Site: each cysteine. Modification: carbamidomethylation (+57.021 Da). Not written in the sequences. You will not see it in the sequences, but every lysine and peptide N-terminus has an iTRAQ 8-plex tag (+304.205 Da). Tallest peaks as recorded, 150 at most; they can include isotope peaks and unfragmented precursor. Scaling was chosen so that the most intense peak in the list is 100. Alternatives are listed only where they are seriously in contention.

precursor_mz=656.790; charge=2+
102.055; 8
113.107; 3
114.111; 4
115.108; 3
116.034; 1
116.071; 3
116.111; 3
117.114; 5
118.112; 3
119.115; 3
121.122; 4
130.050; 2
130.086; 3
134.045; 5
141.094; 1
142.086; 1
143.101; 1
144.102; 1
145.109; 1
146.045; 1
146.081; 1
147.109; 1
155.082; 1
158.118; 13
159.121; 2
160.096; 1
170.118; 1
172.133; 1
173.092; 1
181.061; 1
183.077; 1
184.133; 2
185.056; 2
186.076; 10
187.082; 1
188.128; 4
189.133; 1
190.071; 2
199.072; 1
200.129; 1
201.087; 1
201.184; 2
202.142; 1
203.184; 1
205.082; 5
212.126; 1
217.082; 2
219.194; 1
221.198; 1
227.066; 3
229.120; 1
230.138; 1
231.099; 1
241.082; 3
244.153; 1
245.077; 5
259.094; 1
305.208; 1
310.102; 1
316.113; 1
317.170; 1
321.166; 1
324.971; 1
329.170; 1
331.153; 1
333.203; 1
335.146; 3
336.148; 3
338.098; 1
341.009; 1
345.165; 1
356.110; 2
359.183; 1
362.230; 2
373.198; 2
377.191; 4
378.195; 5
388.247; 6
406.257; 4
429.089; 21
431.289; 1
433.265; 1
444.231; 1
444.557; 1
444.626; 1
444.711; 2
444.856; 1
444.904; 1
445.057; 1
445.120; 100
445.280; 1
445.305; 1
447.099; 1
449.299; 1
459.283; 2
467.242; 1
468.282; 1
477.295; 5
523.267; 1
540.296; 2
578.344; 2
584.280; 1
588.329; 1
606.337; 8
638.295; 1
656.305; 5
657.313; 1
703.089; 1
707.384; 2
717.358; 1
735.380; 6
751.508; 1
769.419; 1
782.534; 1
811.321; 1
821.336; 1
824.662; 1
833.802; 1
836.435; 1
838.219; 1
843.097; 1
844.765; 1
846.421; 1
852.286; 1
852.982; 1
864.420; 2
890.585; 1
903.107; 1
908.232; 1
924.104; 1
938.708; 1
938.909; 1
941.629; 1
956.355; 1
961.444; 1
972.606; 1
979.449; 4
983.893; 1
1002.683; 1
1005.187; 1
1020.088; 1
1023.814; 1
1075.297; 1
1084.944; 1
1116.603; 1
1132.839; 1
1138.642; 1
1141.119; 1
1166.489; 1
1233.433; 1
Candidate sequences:
1. TAEEEDEAD	0.99
Formula: C45[13C]7H81N12[15N]O26
Intensity explained: 22%
Backbone bonds with an ion: 8 of 8
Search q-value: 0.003
Neutral mass: 1311.565 Da
Order taken from the database: none
Annotation: 134.045 [y1] | 205.082 [y2] | 406.257 [b1] | 477.295 [b2] | 606.337 [b3] | 735.380 [b4] | 864.420 [b5] | 979.449 [b6] | 116.034 [y1-H2O] | 316.113 [y3-H2O] | 459.283 [b2-H2O] | 588.329 [b3-H2O] | 961.444 [b6-H2O] | 449.299 [a2] | 578.344 [a3] | 707.384 [a4] | 836.435 [a5] | 102.055 [Imm-E] | 305.208 [cleaved tag] | 113.107 [reporter] | 114.111 [reporter] | 115.108 [reporter] | 116.111 [reporter] | 117.114 [reporter] | 118.112 [reporter] | 119.115 [reporter] | 121.122 [reporter]

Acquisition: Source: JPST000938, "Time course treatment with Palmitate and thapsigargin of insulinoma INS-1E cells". Taxonomy: Rattus rattus. Sample conditions: material: INS-1E insulinoma cells; strain: INS-1E. Peptides were generated by digestion with trypsin. Spectra were recorded on LTQ Orbitrap Velos using HCD fragmentation.